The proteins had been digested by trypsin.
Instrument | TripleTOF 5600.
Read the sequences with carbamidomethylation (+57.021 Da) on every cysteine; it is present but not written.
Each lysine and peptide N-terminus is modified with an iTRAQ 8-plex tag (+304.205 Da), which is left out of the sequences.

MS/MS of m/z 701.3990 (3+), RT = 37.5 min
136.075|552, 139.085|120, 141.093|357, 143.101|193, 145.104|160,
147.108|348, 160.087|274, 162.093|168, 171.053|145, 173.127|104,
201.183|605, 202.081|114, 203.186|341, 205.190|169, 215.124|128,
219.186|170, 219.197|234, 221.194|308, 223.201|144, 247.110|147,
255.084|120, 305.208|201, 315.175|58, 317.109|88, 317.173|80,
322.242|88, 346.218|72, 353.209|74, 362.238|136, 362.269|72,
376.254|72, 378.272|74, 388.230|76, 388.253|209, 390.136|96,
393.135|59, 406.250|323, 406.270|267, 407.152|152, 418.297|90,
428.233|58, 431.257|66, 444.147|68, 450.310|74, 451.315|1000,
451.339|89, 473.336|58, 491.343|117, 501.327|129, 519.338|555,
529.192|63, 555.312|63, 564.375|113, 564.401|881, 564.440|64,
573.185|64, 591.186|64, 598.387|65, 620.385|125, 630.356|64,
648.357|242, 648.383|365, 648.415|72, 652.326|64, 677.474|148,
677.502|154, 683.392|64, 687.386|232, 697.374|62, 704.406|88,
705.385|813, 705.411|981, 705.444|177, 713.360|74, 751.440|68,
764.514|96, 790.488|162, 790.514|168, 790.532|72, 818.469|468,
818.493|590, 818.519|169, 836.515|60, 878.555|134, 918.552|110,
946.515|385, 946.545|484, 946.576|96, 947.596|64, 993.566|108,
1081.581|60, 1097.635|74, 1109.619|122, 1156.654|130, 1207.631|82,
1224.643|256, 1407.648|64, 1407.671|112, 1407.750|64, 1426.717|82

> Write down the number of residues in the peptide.
13 residues in total.

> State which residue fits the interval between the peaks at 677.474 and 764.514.
With a residue mass of 87.032, serine (S) matches the gap of 87.040.

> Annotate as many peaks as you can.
[(451.315, "y1"), (705.411, "b4"), (564.401, "y2"), (818.493, "b5"), (519.338, "b2"), (136.075, "immonium Y"), (946.545, "b6"), (648.383, "b3"), (406.250, "b1"), (1224.643, "b8"), (687.386, "b4-H2O"), (790.488, "a5"), (407.152, "internal-QYD"), (677.474, "y3"), (878.555, "y5"), (1156.654, "y7"), (501.327, "b2-H2O"), (620.385, "a3"), (1109.619, "b7"), (491.343, "a2"), (1407.671, "b10-H2O"), (918.552, "a6"), (993.566, "y6"), (764.514, "y4"), (317.109, "internal-DNS"), (1207.631, "b8-NH3"), (378.272, "a1"), (393.135, "internal-YDN")]

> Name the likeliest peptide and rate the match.
TLEGIQYDNSLLK
Conf.: 99%
Next best: none close

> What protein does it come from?
Inhibitor of nuclear factor kappa-B kinase-interacting protein (Ikbip, Q9DBZ1), residues 321 to 333.